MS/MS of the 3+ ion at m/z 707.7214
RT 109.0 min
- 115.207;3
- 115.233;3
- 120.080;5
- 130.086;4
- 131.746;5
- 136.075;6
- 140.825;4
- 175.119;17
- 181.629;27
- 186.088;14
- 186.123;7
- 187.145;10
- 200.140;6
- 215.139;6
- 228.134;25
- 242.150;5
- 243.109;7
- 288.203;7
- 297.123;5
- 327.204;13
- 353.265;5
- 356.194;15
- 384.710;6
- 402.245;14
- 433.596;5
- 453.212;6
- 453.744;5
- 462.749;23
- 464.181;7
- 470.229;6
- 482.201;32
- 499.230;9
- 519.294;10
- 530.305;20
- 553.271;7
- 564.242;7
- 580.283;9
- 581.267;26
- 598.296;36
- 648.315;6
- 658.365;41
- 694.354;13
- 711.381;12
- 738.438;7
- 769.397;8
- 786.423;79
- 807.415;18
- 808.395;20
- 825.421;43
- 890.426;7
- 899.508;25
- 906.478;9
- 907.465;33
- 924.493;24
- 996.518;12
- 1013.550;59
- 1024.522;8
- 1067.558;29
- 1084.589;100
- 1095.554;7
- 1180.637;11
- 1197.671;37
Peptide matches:
1. QNANAVLNVIANLQQQNLR (99%)
Modifications: none | Calculated mass: 2120.1450 Da | Precursor mass error: -1.3 ppm | Matched intensity: 80% | Cleavages seen: 15 of 18 | From protein: Aspartyl protease AED3 (AED3, O04496) | Species: Arabidopsis thaliana
Fragment matches:
- y1, 175.119
- y2, 288.203
- y3, 402.245
- y4, 530.305
- y5, 658.365
- y6, 786.423
- y7, 899.508
- y8, 1013.550
- y9, 1084.589
- y10, 1197.671
- b2, 243.109
- b5, 499.230
- b6, 598.296
- b7, 711.381
- b8, 825.421
- b9, 924.493
- y6-17, 769.397
- y8-17, 996.518
- y9-17, 1067.558
- y10-17, 1180.637
- b3-17, 297.123
- b5-17, 482.201
- b6-18, 580.283
- b6-17, 581.267
- b7-17, 694.354
- b8-18, 807.415
- b8-17, 808.395
- b9-18, 906.478
- b9-17, 907.465
- int. NA, 186.088
- int. LN-28, 200.140
- int. LN, 228.134
- int. LQ, 242.150
- int. VLN, 327.204
- int. NLQ, 356.194

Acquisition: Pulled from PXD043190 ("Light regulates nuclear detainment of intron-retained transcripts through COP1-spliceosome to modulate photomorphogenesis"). Taxon: Arabidopsis thaliana. The sample: genotype: DCS3 overexpression (HA tag); treatment: immunoprecipitation bait DCS3 (HA tag). Cleavage enzyme: trypsin. Setup: Orbitrap Fusion, HCD.